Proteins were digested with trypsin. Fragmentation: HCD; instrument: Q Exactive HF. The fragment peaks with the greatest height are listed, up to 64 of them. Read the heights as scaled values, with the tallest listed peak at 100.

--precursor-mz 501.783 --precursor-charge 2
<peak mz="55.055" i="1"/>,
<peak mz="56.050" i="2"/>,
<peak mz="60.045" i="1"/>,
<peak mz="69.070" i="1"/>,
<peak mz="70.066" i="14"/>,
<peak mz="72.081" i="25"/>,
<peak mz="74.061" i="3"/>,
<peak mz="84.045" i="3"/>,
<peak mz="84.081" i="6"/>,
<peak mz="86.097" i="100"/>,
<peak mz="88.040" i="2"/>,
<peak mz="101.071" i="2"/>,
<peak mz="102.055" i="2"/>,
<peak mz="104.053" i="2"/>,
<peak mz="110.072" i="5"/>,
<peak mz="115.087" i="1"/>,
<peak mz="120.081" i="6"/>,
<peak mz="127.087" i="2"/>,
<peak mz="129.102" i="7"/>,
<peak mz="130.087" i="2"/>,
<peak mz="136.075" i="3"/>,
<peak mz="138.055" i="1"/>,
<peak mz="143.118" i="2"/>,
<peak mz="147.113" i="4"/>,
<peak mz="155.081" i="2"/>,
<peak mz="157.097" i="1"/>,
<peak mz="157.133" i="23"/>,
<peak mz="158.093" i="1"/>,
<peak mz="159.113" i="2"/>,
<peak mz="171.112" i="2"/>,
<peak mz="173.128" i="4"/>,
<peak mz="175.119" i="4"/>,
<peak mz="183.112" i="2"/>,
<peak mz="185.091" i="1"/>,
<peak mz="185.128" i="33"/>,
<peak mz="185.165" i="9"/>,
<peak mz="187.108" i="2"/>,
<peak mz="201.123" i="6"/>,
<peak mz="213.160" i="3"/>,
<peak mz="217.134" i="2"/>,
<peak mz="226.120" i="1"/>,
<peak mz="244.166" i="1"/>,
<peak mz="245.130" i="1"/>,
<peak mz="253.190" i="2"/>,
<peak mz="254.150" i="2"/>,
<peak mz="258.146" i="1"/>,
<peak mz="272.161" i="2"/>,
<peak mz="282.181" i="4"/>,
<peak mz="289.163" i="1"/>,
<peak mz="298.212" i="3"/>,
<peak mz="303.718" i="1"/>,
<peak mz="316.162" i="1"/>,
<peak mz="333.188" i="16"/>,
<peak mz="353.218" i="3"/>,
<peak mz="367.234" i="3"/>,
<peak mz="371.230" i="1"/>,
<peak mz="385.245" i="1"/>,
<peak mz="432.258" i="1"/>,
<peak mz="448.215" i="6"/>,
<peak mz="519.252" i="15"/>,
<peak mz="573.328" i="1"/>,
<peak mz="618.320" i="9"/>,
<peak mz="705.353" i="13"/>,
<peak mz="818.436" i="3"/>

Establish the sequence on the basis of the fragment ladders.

The precursor is at m/z 501.783, its charge is 2+, and its neutral mass is 1001.551 Da.

In the y series, reading runs from the C-terminus and begins at water plus a proton (19.018):
y1 175.119: +156.101 = R
y3 333.188: +158.069 = a gap that may be A + S, or G + T (this step gives no order)
y4 448.215: +115.027 = D
y5 519.252: +71.037 = A
y6 618.320: +99.068 = V
y7 705.353: +87.033 = S
y8 818.436: +113.083 = L/I
Last y ion to MH+: 184.12 = a gap that may be A + L/I (this step gives no order)

For the b series, read from the N-terminus and start from a proton (1.007):
b2 185.128: +184.121 = a gap that may be A + L/I (this step gives no order)
b3 298.212: +113.084 = L/I
b4 385.245: +87.033 = S

Result: (184.121 Da)LSVAD(158.069 Da)R, incomplete where a mass is shown. I and L are not distinguished.

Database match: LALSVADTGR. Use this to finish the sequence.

LA weighs 184.121, for the gap of 184.121.
TG weighs 158.069, for the gap of 158.069.
Its calculated mass is 1001.551 Da, and the precursor gives 1001.551.

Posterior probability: 99%
Ions assigned:
175.119 → y1
333.188 → y3
448.215 → y4
519.252 → y5
618.320 → y6
705.353 → y7
818.436 → y8
185.128 → b2
298.212 → b3
385.245 → b4
158.093 → y1-NH3
316.162 → y3-NH3
367.234 → b4-H2O
157.133 → a2
143.118 → int VA-CO
159.113 → int SV-CO
171.112 → int VA
173.128 → int LS-CO
183.112 → int LS-H2O
187.108 → int SV
201.123 → int LS
254.150 → int ALS-H2O
258.146 → int SVA
272.161 → int ALS
371.230 → int ALSV
60.045 → S immonium
72.081 → V immonium
74.061 → T immonium
86.097 → L/I immonium
88.040 → D immonium